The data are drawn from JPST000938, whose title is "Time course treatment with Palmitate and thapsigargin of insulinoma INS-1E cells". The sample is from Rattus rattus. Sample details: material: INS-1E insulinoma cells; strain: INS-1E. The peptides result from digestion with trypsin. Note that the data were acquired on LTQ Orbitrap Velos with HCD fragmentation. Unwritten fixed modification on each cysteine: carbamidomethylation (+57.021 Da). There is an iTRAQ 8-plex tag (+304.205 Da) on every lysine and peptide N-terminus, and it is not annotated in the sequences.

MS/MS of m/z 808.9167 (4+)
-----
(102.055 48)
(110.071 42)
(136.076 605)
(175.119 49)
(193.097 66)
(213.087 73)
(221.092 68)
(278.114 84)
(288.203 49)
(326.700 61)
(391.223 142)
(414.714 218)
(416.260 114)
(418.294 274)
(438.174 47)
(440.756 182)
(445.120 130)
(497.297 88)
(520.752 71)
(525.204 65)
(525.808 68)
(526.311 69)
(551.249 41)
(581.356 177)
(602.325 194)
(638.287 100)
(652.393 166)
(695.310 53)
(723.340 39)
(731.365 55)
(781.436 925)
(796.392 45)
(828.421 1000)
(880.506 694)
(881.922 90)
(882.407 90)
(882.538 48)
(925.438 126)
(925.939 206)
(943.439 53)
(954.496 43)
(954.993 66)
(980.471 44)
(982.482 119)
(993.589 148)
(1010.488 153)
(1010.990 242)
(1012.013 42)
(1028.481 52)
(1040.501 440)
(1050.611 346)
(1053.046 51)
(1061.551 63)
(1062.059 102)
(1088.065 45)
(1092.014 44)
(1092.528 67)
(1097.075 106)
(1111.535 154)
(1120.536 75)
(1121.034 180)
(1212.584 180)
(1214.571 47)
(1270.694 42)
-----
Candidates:
- IYAEVLGYGLSGDAGHITAPDPEGEGALR (confident)
PTMs: only the fixed ones | Precursor error: +0.7 ppm | Intensity explained: 83% | Cleavages seen: 22 of 28 | Source protein: 3-oxoacyl-[acyl-carrier-protein] synthase, mitochondrial (Oxsm, G3V6R7) | Location: 295-323 | Order not shown by the fragments: G12-H16, G24-E25, G26-A27
Matched peaks:
-----
(102.055 48) immonium E
(110.071 42) immonium H
(136.076 605) immonium Y
(175.119 49) y1+
(193.097 66) int(GY-CO)
(213.087 73) int(PD)
(221.092 68) int(GY)
(278.114 84) int(GYG)
(288.203 49) y2+
(326.700 61) none
(391.223 142) none
(414.714 218) y8++
(416.260 114) y4+
(418.294 274) b1+
(438.174 47) none
(440.756 182) none
(445.120 130) none
(497.297 88) none
(520.752 71) y10++
(525.204 65) none
(525.808 68) none
(526.311 69) none
(551.249 41) none
(581.356 177) b2+
(602.325 194) y6+
(638.287 100) none
(652.393 166) b3+
(695.310 53) none
(723.340 39) none
(731.365 55) y7+
(781.436 925) b4+
(796.392 45) none
(828.421 1000) y8+
(880.506 694) b5+
(881.922 90) y18++
(882.407 90) none
(882.538 48) none
(925.438 126) y19++
(925.939 206) y19++ iso1
(943.439 53) y9+
(954.496 43) b16++
(954.993 66) b16++ iso1
(980.471 44) none
(982.482 119) none
(993.589 148) b6+
(1010.488 153) y21++
(1010.990 242) y21++ iso1
(1012.013 42) none
(1028.481 52) none
(1040.501 440) y10+
(1050.611 346) b7+
(1053.046 51) none
(1061.551 63) b18++
(1062.059 102) b18++ iso1
(1088.065 45) b19-H2O++
(1092.014 44) y22++
(1092.528 67) y22++ iso1
(1097.075 106) b19++
(1111.535 154) y11+
(1120.536 75) y23++
(1121.034 180) y23++ iso1
(1212.584 180) y12+
(1214.571 47) none
(1270.694 42) b9+
-----